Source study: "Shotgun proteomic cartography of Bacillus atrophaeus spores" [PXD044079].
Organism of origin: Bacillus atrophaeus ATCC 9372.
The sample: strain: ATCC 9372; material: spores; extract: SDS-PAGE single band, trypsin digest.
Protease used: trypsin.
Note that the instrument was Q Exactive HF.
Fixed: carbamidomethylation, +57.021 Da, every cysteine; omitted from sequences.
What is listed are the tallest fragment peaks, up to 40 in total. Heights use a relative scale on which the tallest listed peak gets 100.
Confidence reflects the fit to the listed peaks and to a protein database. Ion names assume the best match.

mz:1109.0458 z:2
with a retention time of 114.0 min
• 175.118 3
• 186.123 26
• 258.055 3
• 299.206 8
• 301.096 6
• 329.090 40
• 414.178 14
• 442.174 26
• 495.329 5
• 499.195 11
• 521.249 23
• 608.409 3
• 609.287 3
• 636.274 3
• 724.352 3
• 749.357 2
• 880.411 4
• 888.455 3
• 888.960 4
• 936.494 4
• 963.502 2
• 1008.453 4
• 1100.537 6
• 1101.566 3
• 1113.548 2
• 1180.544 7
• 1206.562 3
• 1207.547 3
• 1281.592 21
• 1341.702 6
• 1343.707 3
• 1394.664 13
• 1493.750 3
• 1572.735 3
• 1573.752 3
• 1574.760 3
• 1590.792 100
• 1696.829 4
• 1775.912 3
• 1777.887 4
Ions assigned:
m/z 1590.792: y14
m/z 329.090: b3
m/z 186.123: int(GK)
m/z 442.174: b4
m/z 521.249: y4
m/z 1281.592: y11
m/z 414.178: a4
m/z 1394.664: y12
m/z 499.195: b5
m/z 299.206: int(LGK)
m/z 1180.544: y10
m/z 301.096: a3
m/z 1100.537: p-NH3++
m/z 880.411: y7
m/z 1008.453: y8
m/z 888.960: y16++ isotope
m/z 936.494: b9
m/z 1696.829: b16
m/z 609.287: b6-H2O
m/z 1574.760: y14-NH3 isotope
m/z 636.274: y5
m/z 1775.912: y16
m/z 1573.752: y14-NH3
m/z 888.455: y16++
m/z 175.118: y1
m/z 724.352: b7
m/z 1493.750: y13
m/z 258.055: b2
m/z 749.357: y6
Candidate peptides:
1) CN[Ammonia-loss]ALGKPVITATQMLDSMQR	75%
Precursor neutral mass: 2216.077 Da